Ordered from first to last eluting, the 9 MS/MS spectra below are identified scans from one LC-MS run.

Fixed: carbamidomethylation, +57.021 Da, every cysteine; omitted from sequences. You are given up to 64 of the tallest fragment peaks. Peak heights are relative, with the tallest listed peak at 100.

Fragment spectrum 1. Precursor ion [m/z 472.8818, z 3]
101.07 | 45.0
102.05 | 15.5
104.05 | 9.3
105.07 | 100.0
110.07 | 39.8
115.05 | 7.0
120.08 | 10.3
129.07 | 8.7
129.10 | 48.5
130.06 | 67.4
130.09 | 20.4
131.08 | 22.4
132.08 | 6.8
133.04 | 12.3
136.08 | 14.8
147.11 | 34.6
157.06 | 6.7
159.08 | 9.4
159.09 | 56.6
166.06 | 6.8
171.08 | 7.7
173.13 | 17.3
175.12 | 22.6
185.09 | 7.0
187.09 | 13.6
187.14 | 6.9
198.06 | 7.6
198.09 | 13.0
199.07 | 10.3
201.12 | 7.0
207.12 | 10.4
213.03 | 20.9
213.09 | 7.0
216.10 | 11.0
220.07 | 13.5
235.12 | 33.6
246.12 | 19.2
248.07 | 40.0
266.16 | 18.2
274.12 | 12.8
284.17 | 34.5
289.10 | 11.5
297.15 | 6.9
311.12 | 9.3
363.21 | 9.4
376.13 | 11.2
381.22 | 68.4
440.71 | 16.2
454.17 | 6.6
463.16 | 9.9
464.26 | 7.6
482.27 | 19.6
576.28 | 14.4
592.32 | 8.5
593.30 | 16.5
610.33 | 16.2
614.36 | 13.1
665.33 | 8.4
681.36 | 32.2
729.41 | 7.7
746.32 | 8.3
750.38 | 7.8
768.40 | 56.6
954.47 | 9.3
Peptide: SCQSWSAQTPHK
P(correct): 99%
Also possible: none in contention
Mods: only the fixed ones
Precursor mass error: -1.1 ppm
Taxon: Sparus aurata
Explained peaks: 101.07 (imm. Q) | 110.07 (imm. H) | 129.10 (y1-H2O) | 130.09 (y1-NH3) | 131.08 (SA-CO internal) | 133.04 (imm. C(cam)) | 147.11 (y1) | 159.08 (SA internal) | 159.09 (imm. W) | 198.09 (QS-H2O internal) | 207.12 (PH-CO internal) | 216.10 (QS internal) | 220.07 (a2) | 235.12 (PH internal) | 246.12 (SW-CO internal) | 248.07 (b2) | 266.16 (y2-H2O) | 274.12 (SW internal) | 284.17 (y2) | 289.10 (CQ internal) | 297.15 (y5-NH3 2+) | 363.21 (y3-H2O) | 376.13 (b3) | 381.22 (y3) | 463.16 (b4) | 464.26 (y4-H2O) | 482.27 (y4) | 576.28 (y10-H2O 2+) | 592.32 (y5-H2O) | 593.30 (y5-NH3) | 610.33 (y5) | 681.36 (y6) | 750.38 (y7-H2O) | 768.40 (y7) | 954.47 (y8)

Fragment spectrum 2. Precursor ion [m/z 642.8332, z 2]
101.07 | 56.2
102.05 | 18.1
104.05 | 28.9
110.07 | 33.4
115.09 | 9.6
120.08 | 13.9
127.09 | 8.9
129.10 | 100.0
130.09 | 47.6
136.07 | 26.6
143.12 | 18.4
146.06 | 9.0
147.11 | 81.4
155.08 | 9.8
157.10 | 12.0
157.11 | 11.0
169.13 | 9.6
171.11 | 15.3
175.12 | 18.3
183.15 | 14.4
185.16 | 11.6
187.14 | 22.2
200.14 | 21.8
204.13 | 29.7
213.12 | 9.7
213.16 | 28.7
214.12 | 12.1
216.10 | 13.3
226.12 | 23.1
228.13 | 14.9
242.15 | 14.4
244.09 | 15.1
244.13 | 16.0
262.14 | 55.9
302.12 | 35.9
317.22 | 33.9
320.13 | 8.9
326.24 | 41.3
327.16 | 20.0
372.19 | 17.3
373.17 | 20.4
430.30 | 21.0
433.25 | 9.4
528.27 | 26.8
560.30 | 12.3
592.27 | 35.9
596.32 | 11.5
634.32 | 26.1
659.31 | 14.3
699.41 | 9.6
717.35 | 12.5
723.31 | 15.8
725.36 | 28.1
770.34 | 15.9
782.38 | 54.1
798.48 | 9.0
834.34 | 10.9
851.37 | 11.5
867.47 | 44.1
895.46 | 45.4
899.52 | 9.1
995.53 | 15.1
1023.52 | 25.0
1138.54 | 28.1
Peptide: RLYYEGLQDK
P(correct): 99%
Also possible: none in contention
Mods: none
Precursor mass error: +0.7 ppm
Taxon: Sparus aurata
Explained peaks: 101.07 (imm. Q) | 102.05 (imm. E) | 129.10 (y1-H2O) | 130.09 (y1-NH3) | 136.07 (imm. Y) | 147.11 (y1) | 244.13 (y2-H2O) | 262.14 (y2) | 372.19 (y3-H2O) | 373.17 (y3-NH3) | 433.25 (b3) | 560.30 (y5) | 596.32 (b4) | 634.32 (precursor-NH3 2+) | 725.36 (b5) | 782.38 (b6) | 867.47 (a7) | 895.46 (b7) | 995.53 (a8) | 1023.52 (b8) | 1138.54 (b9)
Further peaks fit a co-eluting peptide: MSTIQMPSGGM[Oxidation]K, 2+, precursor 642.29. Ions: 320.13 (b3) | 592.27 (y6) | 723.31 (y7) | 851.37 (y8)

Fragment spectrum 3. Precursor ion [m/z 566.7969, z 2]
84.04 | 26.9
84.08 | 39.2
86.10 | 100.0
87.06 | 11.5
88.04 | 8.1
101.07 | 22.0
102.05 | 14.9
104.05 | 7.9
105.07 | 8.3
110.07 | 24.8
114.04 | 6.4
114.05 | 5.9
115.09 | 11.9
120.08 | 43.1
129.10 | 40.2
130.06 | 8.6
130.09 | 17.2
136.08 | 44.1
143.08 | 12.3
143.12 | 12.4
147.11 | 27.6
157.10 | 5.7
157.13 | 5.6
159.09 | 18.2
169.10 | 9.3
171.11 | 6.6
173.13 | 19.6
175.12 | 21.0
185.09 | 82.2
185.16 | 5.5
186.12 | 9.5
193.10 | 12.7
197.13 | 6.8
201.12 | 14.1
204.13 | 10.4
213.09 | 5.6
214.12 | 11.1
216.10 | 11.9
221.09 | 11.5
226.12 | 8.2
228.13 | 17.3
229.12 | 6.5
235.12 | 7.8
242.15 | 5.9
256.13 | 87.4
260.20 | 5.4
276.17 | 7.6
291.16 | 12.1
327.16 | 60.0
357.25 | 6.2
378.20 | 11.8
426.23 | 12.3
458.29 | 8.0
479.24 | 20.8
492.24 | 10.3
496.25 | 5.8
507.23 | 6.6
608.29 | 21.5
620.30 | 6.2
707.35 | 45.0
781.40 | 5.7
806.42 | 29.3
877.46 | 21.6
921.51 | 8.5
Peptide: [Acetyl]-AAAAVVETSSGK
P(correct): 99%
Also possible: none in contention
Mods: acetylation on the N-terminus
Precursor mass error: +1.8 ppm
Taxon: Sparus aurata
Explained peaks: 84.04 (imm. E-H2O) | 84.08 (imm. K-NH3) | 102.05 (imm. E) | 114.05 (b1) | 115.09 (AA-CO internal) | 129.10 (y1-H2O) | 130.09 (y1-NH3) | 143.08 (AA internal) | 143.12 (AV-CO internal) | 147.11 (y1) | 157.10 (a2) | 171.11 (AV internal) | 185.09 (b2) | 186.12 (y2-H2O) | 201.12 (VE-CO internal) | 204.13 (y2) | 214.12 (AAA internal) | 228.13 (a3) | 229.12 (VE internal) | 242.15 (AAV internal) | 256.13 (b3) | 291.16 (y3) | 327.16 (b4) | 378.20 (y4) | 426.23 (b5) | 479.24 (y5) | 608.29 (y6) | 707.35 (y7) | 806.42 (y8) | 877.46 (y9)

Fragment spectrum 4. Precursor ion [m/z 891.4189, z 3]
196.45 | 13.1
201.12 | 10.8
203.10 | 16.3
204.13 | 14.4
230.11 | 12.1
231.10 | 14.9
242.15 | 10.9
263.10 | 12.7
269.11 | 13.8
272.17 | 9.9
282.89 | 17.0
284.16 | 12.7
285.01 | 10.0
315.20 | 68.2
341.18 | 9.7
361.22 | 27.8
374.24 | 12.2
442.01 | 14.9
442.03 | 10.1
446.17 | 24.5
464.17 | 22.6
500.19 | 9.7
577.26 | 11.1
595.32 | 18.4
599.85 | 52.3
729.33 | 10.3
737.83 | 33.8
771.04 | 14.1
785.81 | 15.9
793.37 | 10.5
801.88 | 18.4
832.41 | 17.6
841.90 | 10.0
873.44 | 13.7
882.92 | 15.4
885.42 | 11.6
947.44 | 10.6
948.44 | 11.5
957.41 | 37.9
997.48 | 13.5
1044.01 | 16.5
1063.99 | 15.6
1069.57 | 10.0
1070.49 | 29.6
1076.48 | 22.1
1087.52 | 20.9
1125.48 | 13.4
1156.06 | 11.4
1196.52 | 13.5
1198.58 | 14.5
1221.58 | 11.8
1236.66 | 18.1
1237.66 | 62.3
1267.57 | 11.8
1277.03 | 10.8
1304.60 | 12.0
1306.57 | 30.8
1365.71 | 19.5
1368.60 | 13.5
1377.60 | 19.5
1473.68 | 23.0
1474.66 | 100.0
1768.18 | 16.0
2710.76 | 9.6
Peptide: TEMHSSNLGLKPATEEDENLDSVR
P(correct): 99%
Also possible: none in contention
Mods: none
Precursor mass error: -1.7 ppm
Taxon: Sparus aurata
Explained peaks: 203.10 (a2) | 230.11 (y4-NH3 2+) | 231.10 (b2) | 269.11 (MH internal) | 361.22 (y3) | 737.83 (y13 2+) | 771.04 (y21 3+) | 793.37 (y14-NH3 2+) | 801.88 (y14 2+) | 832.41 (y7) | 885.42 (precursor-H2O 3+) | 947.44 (y8) | 948.44 (y8 13C) | 957.41 (b9) | 1044.01 (y19 2+) | 1070.49 (b10) | 1076.48 (y9) | 1087.52 (y20 2+) | 1156.06 (y21 2+) | 1198.58 (b11) | 1221.58 (y22 2+) | 1306.57 (y11) | 1377.60 (y12) | 1474.66 (y13)

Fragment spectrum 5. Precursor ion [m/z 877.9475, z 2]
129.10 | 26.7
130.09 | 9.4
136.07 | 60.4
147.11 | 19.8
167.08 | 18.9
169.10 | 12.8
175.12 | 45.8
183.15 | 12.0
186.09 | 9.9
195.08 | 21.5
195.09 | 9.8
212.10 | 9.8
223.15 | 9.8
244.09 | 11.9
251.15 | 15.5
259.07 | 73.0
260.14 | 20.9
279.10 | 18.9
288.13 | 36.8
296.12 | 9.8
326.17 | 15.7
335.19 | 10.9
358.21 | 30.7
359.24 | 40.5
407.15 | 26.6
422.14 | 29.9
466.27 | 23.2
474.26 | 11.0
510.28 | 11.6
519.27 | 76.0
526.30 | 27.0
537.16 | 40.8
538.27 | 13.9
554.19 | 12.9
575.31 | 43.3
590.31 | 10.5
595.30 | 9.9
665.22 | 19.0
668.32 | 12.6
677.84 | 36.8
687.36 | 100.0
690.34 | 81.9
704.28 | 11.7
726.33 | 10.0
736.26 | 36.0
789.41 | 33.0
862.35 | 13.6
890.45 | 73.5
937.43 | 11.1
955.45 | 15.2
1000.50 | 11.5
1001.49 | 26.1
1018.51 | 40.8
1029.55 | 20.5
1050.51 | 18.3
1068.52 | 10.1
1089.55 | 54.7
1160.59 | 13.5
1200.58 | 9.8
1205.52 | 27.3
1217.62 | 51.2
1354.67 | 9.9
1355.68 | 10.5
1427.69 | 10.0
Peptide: TWLHGMGATIPAPSSTK
P(correct): 99%
Also possible: none in contention
Mods: none
Precursor mass error: -1.0 ppm
Taxon: Sparus aurata
Explained peaks: 129.10 (y1-H2O) | 130.09 (y1-NH3) | 147.11 (y1) | 260.14 (a2) | 288.13 (b2) | 335.19 (y3) | 510.28 (a4) | 519.27 (y5) | 538.27 (b4) | 590.31 (y6) | 595.30 (b5) | 677.84 (y14 2+) | 687.36 (y7) | 726.33 (b6) | 937.43 (b9-H2O) | 955.45 (b9) | 1029.55 (y11) | 1050.51 (b10-H2O) | 1068.52 (b10) | 1160.59 (y12) | 1200.58 (y13-NH3) | 1217.62 (y13) | 1354.67 (y14)

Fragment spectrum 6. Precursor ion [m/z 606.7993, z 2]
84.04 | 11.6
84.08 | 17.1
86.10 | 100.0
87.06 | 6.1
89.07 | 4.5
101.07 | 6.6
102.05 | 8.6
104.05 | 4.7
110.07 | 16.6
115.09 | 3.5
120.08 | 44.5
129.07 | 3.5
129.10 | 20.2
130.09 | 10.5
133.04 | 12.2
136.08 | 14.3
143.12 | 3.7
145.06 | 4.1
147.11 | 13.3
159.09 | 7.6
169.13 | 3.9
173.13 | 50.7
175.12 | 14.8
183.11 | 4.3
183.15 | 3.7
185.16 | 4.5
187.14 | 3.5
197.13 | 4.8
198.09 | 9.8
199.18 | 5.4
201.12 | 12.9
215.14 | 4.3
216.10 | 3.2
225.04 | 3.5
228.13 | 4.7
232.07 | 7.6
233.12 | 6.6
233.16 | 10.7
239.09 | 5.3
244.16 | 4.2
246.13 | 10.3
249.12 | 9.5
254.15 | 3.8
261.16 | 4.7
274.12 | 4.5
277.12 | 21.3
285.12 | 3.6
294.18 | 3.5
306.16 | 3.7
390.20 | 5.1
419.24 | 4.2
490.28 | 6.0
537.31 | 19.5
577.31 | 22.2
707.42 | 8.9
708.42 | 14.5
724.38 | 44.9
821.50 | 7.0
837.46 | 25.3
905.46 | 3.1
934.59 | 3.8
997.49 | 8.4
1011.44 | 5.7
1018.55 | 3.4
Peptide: GSACLFSALMR
P(correct): 99%
Also possible: none in contention
Mods: only the fixed ones
Precursor mass error: +4.1 ppm
Taxon: Sparus aurata
Explained peaks: 86.10 (imm. L/I) | 104.05 (imm. M) | 120.08 (imm. F) | 133.04 (imm. C(cam)) | 145.06 (b2) | 175.12 (y1) | 198.09 (b3-H2O) | 216.10 (b3) | 232.07 (AC internal) | 233.16 (LF-CO internal) | 246.13 (CL-CO internal) | 261.16 (LF internal) | 274.12 (CL internal) | 306.16 (y2) | 419.24 (y3) | 490.28 (y4) | 577.31 (y5) | 724.38 (y6) | 837.46 (y7) | 997.49 (y8)

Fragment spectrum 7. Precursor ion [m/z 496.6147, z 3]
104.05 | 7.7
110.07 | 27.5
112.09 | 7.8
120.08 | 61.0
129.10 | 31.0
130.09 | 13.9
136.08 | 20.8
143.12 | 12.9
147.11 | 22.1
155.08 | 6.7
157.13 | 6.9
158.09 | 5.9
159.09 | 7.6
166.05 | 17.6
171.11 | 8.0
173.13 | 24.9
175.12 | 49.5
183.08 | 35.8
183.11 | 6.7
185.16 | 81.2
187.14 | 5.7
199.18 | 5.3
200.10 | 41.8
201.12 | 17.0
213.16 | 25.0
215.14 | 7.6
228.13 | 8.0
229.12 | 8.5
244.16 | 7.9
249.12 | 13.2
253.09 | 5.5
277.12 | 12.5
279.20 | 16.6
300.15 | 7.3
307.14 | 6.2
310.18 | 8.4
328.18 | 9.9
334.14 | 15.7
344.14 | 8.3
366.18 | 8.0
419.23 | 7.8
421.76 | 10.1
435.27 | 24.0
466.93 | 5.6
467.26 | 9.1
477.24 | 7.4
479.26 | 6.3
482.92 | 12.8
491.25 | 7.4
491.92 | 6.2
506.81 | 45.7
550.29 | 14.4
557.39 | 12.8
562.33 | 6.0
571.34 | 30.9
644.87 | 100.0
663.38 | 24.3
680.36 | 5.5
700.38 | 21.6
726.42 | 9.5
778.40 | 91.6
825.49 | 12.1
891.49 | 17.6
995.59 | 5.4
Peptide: AQFEGIVADLIRR
P(correct): 99%
Also possible: none in contention
Mods: none
Precursor mass error: -2.2 ppm
Explained peaks: 112.09 (imm. R-NH3) | 120.08 (imm. F) | 158.09 (y1-NH3) | 175.12 (y1) | 183.08 (b2-NH3) | 200.10 (b2) | 279.20 (y4 2+) | 300.15 (EGI internal) | 334.14 (FEG internal) | 421.76 (y7 2+) | 506.81 (y9 2+) | 557.39 (y4) | 562.33 (y10-H2O 2+) | 571.34 (y10 2+) | 644.87 (y11 2+) | 700.38 (y12-NH3 2+) | 726.42 (y6-NH3) | 825.49 (y7-NH3) | 995.59 (y9-NH3)

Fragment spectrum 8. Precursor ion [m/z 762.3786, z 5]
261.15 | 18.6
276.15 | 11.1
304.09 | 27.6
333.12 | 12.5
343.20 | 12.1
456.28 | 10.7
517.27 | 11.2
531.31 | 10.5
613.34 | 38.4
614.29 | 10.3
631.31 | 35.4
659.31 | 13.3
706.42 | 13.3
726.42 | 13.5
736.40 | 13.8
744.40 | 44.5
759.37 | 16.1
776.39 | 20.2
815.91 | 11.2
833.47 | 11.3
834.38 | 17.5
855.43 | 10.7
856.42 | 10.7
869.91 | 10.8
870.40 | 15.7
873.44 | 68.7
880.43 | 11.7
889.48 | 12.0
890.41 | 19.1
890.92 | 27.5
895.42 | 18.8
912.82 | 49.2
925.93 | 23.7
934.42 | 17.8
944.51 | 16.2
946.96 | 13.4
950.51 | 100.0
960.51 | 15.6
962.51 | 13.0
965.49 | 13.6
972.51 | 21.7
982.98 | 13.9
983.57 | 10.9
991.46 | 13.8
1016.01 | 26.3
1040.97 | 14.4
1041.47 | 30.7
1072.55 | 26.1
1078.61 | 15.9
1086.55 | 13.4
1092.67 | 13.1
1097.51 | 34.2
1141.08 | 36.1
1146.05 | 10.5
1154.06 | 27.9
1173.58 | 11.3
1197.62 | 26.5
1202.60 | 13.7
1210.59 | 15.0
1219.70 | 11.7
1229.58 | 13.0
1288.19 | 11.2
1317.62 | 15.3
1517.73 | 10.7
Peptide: AGNTALYWGCHGGHRDVVELLLSQSNVELNQQNK
P(correct): 90%
Also possible: none in contention
Mods: only the fixed ones
Precursor mass error: +0.5 ppm
Taxon: Sparus aurata
Explained peaks: 261.15 (y2) | 517.27 (y4) | 614.29 (y5-NH3) | 631.31 (y5) | 744.40 (y6) | 855.43 (y7-H2O) | 856.42 (y7-NH3) | 873.44 (y7) | 972.51 (y8) | 1040.97 (b19 2+) | 1041.47 (b19 2+ 13C) | 1086.55 (y9) | 1097.51 (b20 2+) | 1154.06 (b21 2+) | 1173.58 (y10) | 1210.59 (b22 2+)

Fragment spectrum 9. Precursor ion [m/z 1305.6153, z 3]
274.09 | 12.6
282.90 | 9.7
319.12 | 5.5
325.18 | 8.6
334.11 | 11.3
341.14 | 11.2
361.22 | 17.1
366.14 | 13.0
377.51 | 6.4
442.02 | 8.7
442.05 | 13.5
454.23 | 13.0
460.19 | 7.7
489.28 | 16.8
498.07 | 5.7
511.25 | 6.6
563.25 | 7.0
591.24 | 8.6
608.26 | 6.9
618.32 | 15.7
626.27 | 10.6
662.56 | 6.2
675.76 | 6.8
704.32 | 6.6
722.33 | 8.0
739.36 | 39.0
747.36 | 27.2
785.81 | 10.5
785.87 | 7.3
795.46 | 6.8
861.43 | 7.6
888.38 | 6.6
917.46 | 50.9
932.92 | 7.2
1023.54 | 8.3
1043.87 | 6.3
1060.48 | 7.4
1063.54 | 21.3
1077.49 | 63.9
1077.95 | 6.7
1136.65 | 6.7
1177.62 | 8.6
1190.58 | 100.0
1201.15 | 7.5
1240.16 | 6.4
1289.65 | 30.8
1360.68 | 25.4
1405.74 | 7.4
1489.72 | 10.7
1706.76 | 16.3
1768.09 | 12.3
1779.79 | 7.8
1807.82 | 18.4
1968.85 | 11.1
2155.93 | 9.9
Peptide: DLGPNELPNIINTLQEWCTGCEAVLCGIEEQVSR
P(correct): 90%
Also possible: none in contention
Mods: only the fixed ones
Precursor mass error: -1.1 ppm
Taxon: Sparus aurata
Explained peaks: 325.18 (LPN internal) | 341.14 (PNE internal) | 361.22 (y3) | 454.23 (PNEL internal) | 460.19 (CEAV internal) | 489.28 (y4) | 608.26 (b6-H2O) | 618.32 (y5) | 626.27 (b6) | 722.33 (b7-NH3) | 739.36 (b7) | 747.36 (y6) | 917.46 (y8) | 1063.54 (b10) | 1077.49 (y9) | 1190.58 (y10) | 1289.65 (y11) | 1360.68 (y12) | 1489.72 (y13) | 1706.76 (y15) | 1807.82 (y16)

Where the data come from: Species sampled: Sparus aurata. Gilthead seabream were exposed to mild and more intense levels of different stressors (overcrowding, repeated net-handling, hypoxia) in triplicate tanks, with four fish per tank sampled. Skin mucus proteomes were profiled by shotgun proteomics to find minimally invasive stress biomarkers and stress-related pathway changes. Experimental condition: material: skin mucus; treatment: hypoxia. The protease here was trypsin. The experiment used Q Exactive as its mass spectrometer.